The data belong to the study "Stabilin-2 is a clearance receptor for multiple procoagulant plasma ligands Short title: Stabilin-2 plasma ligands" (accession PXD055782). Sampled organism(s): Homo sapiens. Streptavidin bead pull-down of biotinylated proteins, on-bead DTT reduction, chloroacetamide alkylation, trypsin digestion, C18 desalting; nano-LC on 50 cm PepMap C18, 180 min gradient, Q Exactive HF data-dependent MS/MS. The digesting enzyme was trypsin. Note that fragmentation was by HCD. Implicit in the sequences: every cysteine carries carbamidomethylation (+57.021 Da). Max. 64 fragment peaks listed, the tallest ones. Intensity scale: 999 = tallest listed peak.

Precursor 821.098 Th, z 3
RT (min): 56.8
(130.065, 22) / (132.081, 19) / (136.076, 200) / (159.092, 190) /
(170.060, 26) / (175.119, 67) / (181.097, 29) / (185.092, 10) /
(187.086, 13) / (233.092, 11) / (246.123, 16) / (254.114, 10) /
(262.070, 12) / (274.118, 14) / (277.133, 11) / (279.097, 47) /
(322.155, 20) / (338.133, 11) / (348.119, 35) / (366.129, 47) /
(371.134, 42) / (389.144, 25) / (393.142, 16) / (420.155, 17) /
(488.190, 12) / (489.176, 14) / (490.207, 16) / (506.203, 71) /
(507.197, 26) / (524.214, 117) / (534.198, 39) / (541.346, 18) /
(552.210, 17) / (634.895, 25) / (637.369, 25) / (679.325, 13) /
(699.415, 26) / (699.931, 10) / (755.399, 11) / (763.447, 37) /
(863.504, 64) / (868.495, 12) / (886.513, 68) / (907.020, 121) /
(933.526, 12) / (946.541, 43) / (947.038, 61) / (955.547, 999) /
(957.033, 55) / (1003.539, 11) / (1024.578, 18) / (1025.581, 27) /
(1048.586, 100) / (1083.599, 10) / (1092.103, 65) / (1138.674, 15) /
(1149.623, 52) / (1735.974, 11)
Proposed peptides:
1. YN[Deamidated]SWPSSLQELLRPTFPGVIR, probability 0.98
Modifications: deamidation on N2
Intensity explained: 84%
Bonds covered: 12 of 20
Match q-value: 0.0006
Source protein: UDP-glucose:glycoprotein glucosyltransferase 1 (UGGT1, Q9NYU2)
Precursor neutral mass: 2460.272 Da
Peak identities: y1 175.119; y5 541.346; y8 886.513; y11 2+ 634.895; y12 2+ 699.415; y13 2+ 763.447; y15 2+ 863.504; y16 2+ 907.020; y17 2+ 955.547; y18 2+ 1048.586; y19 2+ 1092.103; y20 2+ 1149.623; b2 279.097; b3 366.129; b4 552.210; y9-NH3 1025.581; y10-NH3 1138.674; y17-H2O 2+ 946.541; y17-NH3 2+ 947.038; y19-NH3 2+ 1083.599; b2-NH3 262.070; b3-H2O 348.119; b4-H2O 534.198; a3 338.133; a4 524.214; PS internal 185.092; SW-CO internal 246.123; SW internal 274.118; N[Deamidated]SW-H2O internal 371.134; N[Deamidated]SW internal 389.144; Y immonium 136.076; W immonium 159.092